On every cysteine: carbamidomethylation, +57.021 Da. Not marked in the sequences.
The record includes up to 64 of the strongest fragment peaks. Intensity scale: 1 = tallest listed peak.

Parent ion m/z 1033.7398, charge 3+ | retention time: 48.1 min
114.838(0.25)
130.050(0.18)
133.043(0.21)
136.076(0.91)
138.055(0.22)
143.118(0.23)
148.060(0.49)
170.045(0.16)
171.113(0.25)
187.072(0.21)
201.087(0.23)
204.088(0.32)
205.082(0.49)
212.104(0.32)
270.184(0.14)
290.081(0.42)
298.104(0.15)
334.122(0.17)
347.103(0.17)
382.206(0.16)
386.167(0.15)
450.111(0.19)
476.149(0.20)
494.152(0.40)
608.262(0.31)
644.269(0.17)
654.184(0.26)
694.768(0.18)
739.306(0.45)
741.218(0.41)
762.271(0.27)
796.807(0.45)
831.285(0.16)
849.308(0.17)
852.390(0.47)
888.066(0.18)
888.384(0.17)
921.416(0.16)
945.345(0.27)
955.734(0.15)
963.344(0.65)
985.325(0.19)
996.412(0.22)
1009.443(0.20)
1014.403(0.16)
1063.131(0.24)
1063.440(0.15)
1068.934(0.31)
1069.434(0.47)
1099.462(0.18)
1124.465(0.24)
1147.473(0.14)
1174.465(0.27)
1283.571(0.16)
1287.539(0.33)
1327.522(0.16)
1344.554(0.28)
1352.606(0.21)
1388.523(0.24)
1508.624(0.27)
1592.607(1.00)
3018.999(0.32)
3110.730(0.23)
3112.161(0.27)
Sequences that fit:
- AEGQSCESNPNLGYPCNHVMLSCCEGE (0.99)
Modifications: only the fixed ones | Mass error: +1.4 ppm | Cleavages seen: 16 of 26 | Source protein: Fibulin-2 (Fbln2, P37889) | Measured neutral mass: 3098.198 Da | Peptide ends: one end was not made by the enzyme | Residues whose order the peaks leave open: A1-E2, G3-Q4, S5-E7, P10-N11, P15-V19, M20-L21
Assigned peaks: 148.060 (y1) | 205.082 (y2) | 334.122 (y3) | 494.152 (y4) | 654.184 (y5) | 741.218 (y6) | 985.325 (y8) | 1592.607 (y13) | 796.807 (y13^2) | 1068.934 (y18^2) | 201.087 (b2) | 386.167 (b4) | 762.271 (b7) | 849.308 (b8) | 963.344 (b9) | 1174.465 (b11) | 1287.539 (b12) | 1344.554 (b13) | 130.050 (y1-H2O) | 187.072 (y2-H2O) | 476.149 (y4-H2O) | 831.285 (b8-H2O) | 945.345 (b9-H2O) | 1327.522 (b13-NH3) | 143.118 (int(LG-CO)) | 171.113 (int(LG)) | 212.104 (int(NP)) | 290.081 (int(CE)) | 347.103 (int(CEG)) | 382.206 (int(PNLG)) | 450.111 (int(CCE)) | 608.262 (int(PCNHV)) | 739.306 (int(PCNHVM)) | 133.043 (immonium C(cam)) | 136.076 (immonium Y) | 1069.434 (y18^2+i)

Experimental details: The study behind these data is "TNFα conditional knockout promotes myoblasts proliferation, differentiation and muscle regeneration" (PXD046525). The sample under study is from Mus musculus. Recorded for this sample: material: primary myoblasts; genotype: floxed control (Tnf flox); time: 2 days differentiation; extract: cytoplasmic protein fraction. The proteins were cleaved with trypsin. Data were collected with HCD fragmentation on Orbitrap Exploris 480.